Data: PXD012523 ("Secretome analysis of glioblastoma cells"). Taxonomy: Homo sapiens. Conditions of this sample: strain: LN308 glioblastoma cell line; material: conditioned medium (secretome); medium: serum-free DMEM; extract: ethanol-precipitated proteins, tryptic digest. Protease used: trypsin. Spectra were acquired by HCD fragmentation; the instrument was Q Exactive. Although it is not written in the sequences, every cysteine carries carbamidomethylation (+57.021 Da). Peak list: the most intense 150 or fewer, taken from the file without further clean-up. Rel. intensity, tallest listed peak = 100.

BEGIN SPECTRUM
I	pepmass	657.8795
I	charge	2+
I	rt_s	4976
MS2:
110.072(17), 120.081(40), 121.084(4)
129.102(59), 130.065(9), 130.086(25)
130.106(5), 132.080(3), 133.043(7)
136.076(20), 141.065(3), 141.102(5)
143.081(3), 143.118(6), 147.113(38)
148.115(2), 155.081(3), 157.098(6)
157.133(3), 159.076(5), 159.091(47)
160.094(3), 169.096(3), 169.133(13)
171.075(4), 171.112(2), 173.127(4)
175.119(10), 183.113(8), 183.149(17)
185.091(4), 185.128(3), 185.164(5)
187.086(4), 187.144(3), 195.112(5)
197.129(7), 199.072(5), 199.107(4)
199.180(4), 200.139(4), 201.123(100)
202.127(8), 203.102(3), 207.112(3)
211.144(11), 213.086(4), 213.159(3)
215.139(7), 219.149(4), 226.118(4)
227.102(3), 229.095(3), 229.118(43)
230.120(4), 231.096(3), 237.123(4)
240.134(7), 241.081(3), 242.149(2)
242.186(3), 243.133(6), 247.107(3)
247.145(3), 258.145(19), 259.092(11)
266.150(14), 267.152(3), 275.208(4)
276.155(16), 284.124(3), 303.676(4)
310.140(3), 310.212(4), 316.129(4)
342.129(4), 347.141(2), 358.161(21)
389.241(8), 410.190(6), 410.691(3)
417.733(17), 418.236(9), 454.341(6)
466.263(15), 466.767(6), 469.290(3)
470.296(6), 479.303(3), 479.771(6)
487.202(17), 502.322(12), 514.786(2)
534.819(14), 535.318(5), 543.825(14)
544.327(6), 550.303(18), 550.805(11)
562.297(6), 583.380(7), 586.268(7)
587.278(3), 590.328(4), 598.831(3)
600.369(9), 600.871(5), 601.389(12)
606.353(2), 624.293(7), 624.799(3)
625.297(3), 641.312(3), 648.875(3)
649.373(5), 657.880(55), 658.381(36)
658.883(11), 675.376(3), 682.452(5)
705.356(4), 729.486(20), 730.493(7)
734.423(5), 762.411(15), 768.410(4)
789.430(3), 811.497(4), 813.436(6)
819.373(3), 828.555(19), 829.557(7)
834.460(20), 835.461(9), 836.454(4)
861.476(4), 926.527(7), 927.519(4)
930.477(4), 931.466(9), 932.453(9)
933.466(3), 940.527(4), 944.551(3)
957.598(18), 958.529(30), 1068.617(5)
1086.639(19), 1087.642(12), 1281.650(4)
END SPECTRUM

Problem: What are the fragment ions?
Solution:
- y(1), 147.113
- y(2), 276.155
- y(3), 389.241
- y(4), 502.322
- y(5), 601.389
- y(6), 729.486
- y(7), 828.555
- y(8), 957.598
- y(8)^2, 479.303
- y(9), 1086.639
- y(9)^2, 543.825
- y(10)^2, 600.369
- b(2), 229.118
- b(3), 358.161
- b(4), 487.202
- b(5), 586.268
- b(7), 813.436
- b(8), 926.527
- y(1)-H2O, 129.102
- y(1)-NH3, 130.086
- y(2)-H2O, 258.145
- y(5)-H2O, 583.380
- y(8)-H2O^2, 470.296
- y(9)-H2O^2, 534.819
- a(2), 201.123
- precursor-H2O^2, 648.875
- precursor^2, 657.880
- internal VL-CO, 185.164
- internal VL, 213.159
- internal LE-CO, 215.139
- internal EE-CO, 231.096
- internal EE-H2O, 241.081
- internal LE, 243.133
- internal EE, 259.092
- internal KVLL, 454.341
- y(1)-H2O+i, 130.106
- y(1)+i, 148.115
- a(2)+i, 202.127
- b(2)+i, 230.120
- y(9)-H2O^2+i, 535.318
- y(9)^2+i, 544.327
- y(10)^2+i, 600.871
- precursor-H2O^2+i, 649.373
- precursor^2+i, 658.381
- precursor^2+2i, 658.883
- y(6)+i, 730.493
- y(7)+i, 829.557
- y(9)+i, 1087.642

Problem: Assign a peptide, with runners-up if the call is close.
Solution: DLEEVKVLLEK 99%
Probably mixed in: TTHLHNDLWEVFSNPEDWKEK, 4+, precursor 657.06. Ions: b(2) 203.102, y(4) 590.328, y(5) 705.356, b(7) 819.373, b(8) 932.453